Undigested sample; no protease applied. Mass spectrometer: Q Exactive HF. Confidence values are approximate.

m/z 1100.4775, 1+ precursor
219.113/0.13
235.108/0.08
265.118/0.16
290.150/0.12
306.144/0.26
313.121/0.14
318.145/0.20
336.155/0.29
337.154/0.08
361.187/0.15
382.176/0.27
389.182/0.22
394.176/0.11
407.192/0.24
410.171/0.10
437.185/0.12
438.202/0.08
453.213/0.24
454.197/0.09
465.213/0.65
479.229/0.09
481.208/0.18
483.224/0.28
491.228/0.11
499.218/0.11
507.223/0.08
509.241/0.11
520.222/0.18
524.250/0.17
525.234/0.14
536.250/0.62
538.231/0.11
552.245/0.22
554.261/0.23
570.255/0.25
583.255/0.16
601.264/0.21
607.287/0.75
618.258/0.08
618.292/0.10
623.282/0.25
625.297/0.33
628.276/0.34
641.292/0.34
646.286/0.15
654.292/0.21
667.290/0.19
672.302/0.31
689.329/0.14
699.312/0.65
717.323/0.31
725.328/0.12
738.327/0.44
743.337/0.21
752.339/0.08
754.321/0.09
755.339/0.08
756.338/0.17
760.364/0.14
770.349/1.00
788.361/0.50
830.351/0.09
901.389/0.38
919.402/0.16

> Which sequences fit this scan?
FAYTYAAMY
Confidence: 99%

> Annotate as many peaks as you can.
{"219.113": "b2", "306.144": "int YAA", "313.121": "y2", "318.145": "int AYT-H2O", "336.155": "int AYT", "382.176": "b3", "407.192": "int TYAA", "437.185": "y4-H2O", "465.213": "b4-H2O", "483.224": "b4", "499.218": "int AYTY", "618.258": "y5", "618.292": "a5", "628.276": "b5-H2O", "646.286": "b5", "689.329": "a6", "699.312": "b6-H2O", "717.323": "b6", "760.364": "a7", "770.349": "b7-H2O", "788.361": "b7", "901.389": "b8-H2O", "919.402": "b8"}

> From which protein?
NAD(P)H dehydrogenase [quinone] 1 (NQO1, P15559, Homo sapiens), residues 125 to 133.

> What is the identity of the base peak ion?
The m/z 770.349 peak is b7-H2O, meaning the first 7 residues (FAYTYAA), charge 1+ after loss of water.

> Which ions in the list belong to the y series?
y2 and y5.